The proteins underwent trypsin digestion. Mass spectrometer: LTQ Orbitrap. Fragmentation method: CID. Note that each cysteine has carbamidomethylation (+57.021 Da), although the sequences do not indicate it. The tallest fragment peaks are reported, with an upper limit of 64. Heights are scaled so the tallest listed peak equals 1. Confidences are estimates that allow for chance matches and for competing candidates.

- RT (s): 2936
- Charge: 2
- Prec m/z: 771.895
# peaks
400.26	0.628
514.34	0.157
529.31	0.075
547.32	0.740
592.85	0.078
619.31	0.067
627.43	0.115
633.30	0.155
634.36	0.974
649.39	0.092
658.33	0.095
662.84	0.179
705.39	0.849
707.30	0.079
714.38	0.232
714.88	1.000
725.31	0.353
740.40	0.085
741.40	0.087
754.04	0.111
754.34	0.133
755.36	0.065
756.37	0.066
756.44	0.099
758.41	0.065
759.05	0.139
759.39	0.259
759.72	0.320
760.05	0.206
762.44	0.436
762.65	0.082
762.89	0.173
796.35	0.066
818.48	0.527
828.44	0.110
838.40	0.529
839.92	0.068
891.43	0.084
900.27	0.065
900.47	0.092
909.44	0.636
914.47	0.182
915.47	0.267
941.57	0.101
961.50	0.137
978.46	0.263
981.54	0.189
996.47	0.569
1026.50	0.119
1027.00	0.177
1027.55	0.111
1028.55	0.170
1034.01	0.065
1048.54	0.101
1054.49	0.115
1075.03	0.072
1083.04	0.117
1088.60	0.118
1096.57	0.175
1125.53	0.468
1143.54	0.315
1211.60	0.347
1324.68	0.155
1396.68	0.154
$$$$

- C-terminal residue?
  Lysine, written K.

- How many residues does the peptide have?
  Its length is 14 residues.

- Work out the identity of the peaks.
  400.26 is y4, 547.32 is y5, 634.36 is y6, 705.39 is y7, 818.48 is y8, 981.54 is y9, 1096.57 is y10, 1211.60 is y11, 1324.68 is y12, 662.84 is y12^2, 725.31 is b6, 838.40 is b7, 909.44 is b8, 996.47 is b9, 1143.54 is b10, 1396.68 is b13, 707.30 is b6-H2O, 891.43 is b8-H2O, 978.46 is b9-H2O, 1125.53 is b10-H2O, 762.89 is precursor-H2O^2

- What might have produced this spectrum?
  AFIDDYLASFPGVK, near certain

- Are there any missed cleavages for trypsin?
  Zero missed sites.

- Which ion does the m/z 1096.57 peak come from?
  m/z 1096.57 corresponds to y10, i.e. the last 10 residues (DYLASFPGVK), charge 1+.